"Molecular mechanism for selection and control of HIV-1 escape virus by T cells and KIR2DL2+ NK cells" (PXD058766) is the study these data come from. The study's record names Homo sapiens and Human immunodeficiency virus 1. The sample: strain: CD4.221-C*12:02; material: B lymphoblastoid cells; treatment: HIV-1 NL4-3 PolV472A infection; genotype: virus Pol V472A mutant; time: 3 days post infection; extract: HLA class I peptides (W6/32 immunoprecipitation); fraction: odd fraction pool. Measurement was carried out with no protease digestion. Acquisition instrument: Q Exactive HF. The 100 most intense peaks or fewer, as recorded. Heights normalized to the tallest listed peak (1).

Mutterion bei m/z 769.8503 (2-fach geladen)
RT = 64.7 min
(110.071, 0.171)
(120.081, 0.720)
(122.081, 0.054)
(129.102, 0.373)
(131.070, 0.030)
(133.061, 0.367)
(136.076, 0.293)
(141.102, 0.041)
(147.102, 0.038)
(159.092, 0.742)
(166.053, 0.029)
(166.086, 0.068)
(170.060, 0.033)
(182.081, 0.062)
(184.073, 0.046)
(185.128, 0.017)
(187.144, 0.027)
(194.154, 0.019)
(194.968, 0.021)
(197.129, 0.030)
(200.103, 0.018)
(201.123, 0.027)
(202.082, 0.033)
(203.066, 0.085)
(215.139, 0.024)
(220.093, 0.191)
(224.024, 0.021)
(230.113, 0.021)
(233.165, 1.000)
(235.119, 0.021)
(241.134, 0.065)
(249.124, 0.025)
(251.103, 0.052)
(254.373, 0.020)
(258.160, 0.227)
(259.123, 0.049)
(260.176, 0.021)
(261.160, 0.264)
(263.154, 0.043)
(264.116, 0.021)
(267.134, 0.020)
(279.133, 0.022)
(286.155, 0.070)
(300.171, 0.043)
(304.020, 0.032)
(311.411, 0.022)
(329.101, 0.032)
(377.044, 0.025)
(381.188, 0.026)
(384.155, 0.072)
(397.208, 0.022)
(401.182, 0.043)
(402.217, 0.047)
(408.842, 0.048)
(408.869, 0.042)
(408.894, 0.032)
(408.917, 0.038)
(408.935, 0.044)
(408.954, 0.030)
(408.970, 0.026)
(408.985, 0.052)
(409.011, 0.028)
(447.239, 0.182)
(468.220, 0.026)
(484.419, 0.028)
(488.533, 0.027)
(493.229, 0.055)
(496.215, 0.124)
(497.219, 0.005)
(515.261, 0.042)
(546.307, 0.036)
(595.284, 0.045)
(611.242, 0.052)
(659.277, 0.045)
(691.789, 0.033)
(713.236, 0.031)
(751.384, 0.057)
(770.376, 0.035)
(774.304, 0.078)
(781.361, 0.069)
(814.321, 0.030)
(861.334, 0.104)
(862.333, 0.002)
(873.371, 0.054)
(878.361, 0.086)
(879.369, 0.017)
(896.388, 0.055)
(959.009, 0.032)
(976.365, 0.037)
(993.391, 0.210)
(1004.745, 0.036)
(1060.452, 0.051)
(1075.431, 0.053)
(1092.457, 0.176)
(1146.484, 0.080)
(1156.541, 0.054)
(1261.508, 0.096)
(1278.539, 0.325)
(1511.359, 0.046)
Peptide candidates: {"FIWVDGSHVDYSN": 0.99}
PTMs: none; Formula: C71H95N17O22; Error: +1.5 ppm; Intensity explained: 65%; Bonds covered: 7 of 12; From protein: Low affinity immunoglobulin epsilon Fc receptor (FCER2, P06734); Protein's organism: Homo sapiens
Fragment ions:
| m/z | ion |
|---|---|
| 110.071 | H immonium |
| 120.081 | F immonium |
| 133.061 | y1 |
| 136.076 | Y immonium |
| 159.092 | W immonium |
| 202.082 | y2-H2O |
| 203.066 | y2-NH3 |
| 220.093 | y2 |
| 233.165 | a2 |
| 251.103 | internal-YS |
| 258.160 | internal-WV-CO |
| 261.160 | b2 |
| 286.155 | internal-WV |
| 300.171 | internal-IW |
| 381.188 | internal-GSHV |
| 401.182 | internal-WVD |
| 447.239 | b3 |
| 546.307 | b4 |
| 861.334 | y8-NH3 |
| 862.333 | y8-NH3 isotope |
| 878.361 | y8 |
| 879.369 | y8 isotope |
| 976.365 | y9-NH3 |
| 993.391 | y9 |
| 1075.431 | y10-NH3 |
| 1092.457 | y10 |
| 1156.541 | b10 |
| 1261.508 | y11-NH3 |
| 1278.539 | y11 |